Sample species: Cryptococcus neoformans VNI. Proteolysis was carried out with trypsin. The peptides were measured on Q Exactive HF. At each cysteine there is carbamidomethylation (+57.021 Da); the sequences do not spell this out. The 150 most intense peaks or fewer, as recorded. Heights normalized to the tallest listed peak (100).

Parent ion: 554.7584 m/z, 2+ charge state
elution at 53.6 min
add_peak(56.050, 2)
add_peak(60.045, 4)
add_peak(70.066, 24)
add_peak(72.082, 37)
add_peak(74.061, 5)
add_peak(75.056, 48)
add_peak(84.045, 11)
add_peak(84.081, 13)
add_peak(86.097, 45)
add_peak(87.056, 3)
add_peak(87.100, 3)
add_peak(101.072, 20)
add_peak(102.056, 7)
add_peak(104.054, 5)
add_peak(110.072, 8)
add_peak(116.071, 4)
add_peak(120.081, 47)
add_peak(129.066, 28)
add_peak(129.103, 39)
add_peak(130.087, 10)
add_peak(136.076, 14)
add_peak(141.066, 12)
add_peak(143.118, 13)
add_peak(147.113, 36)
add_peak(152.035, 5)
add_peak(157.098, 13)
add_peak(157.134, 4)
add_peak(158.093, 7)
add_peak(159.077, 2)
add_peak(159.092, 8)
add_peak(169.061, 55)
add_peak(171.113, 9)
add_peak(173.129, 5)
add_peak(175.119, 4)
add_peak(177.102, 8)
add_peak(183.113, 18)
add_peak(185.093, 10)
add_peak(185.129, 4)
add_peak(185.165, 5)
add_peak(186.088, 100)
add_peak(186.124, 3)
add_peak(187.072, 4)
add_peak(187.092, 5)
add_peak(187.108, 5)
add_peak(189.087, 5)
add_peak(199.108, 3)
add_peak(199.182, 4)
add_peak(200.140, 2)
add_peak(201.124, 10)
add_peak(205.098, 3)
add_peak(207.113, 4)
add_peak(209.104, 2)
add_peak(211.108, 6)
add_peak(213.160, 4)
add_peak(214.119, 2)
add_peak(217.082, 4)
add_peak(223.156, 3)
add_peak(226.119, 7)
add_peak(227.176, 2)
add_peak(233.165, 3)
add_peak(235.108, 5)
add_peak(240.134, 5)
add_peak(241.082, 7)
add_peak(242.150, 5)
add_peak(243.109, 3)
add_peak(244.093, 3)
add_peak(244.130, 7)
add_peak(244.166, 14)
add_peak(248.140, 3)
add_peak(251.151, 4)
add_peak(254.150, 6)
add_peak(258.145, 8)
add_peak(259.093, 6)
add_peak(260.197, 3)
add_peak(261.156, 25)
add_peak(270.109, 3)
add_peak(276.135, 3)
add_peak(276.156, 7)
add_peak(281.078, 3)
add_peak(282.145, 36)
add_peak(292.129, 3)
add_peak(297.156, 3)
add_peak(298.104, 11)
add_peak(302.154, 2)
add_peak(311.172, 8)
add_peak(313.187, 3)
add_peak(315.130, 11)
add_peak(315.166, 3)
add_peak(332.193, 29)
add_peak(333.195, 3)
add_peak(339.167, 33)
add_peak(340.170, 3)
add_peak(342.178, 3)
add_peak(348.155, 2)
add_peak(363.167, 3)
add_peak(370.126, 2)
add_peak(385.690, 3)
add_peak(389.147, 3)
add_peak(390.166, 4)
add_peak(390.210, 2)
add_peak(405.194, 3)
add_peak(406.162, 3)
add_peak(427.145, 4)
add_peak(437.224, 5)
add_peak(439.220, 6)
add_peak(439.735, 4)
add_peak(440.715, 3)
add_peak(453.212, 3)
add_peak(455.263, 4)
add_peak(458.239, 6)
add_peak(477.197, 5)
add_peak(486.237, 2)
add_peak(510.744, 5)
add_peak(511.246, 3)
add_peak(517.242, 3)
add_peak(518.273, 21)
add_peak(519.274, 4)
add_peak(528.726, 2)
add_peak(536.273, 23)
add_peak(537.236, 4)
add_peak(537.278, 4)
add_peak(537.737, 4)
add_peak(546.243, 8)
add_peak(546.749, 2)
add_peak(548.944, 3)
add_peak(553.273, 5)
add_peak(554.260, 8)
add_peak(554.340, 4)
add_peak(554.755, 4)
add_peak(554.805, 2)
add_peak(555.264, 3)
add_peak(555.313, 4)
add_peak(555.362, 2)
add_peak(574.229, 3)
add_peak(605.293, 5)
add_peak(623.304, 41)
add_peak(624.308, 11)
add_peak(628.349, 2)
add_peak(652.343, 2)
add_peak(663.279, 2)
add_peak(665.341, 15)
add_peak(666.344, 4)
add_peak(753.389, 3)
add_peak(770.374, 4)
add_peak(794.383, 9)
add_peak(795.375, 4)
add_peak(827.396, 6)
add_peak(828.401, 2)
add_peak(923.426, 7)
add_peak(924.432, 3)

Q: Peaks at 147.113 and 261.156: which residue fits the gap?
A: Here the gap is 114.043, a match for asparagine (N) with its residue mass of 114.043.

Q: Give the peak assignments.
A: E-18 immonium 84.045; K-17 immonium 84.081; N immonium 87.056; Q immonium 101.072; E immonium 102.056; F immonium 120.081; y1-18 129.103; y1-17 130.087; y1 147.113; a2 158.093; W immonium 159.092; b2-17 169.061; b2 186.088; b2+i 187.092; y2-17 244.130; y2 261.156; b3-17 298.104; b3 315.130; y3-17 315.166; y3 332.193; y3+i 333.195; int(FWA) 405.194; int(EEF) 406.162; b4-17 427.145; y7-18(2+) 453.212; y8-18(2+) 517.242; y4 518.273; y4+i 519.274; precursor-17(2+) 546.243; precursor-17(2+)+i 546.749; precursor(2+) 554.755; y5 665.341; y5+i 666.344; y6 794.383; y7 923.426; y7+i 924.432

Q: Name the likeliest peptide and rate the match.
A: GQEEFWANK, 99%